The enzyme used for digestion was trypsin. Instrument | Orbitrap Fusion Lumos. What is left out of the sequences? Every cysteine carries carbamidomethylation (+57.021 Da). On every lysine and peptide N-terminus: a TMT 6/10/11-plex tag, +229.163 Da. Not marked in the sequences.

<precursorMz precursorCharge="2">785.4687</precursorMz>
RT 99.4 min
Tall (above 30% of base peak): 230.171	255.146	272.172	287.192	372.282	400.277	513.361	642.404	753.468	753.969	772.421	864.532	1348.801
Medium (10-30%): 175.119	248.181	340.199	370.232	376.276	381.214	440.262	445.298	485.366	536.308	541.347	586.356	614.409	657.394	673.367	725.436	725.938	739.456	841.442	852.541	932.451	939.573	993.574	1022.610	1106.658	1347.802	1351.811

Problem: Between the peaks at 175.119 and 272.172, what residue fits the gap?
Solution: The interval measures 97.053 and matches proline (P), residue mass 97.053.

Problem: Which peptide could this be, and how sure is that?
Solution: GLIEPISM[Oxidation]IVPR, very high, 99%

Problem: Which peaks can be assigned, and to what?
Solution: 175.12 y1; 230.17 intact tag; 255.15 y2-NH3; 272.17 y2; 287.19 b1; 372.28 a2; 400.28 b2; 485.37 a3; 513.36 b3; 614.41 a4; 642.40 b4; 739.46 b5; 753.47 parent-CH4SO 2+; 753.97 parent-CH4SO 2+ 13C; 852.54 b6; 864.53 y8-CH4SO; 939.57 b7; 993.57 y9-CH4SO; 1022.61 b8-CH4SO; 1106.66 y10-CH4SO

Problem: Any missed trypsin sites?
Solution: There are none.

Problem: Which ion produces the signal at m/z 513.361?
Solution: m/z: 513.361 | Ion: b3 | Description: the first 3 residues (GLI), charge 1+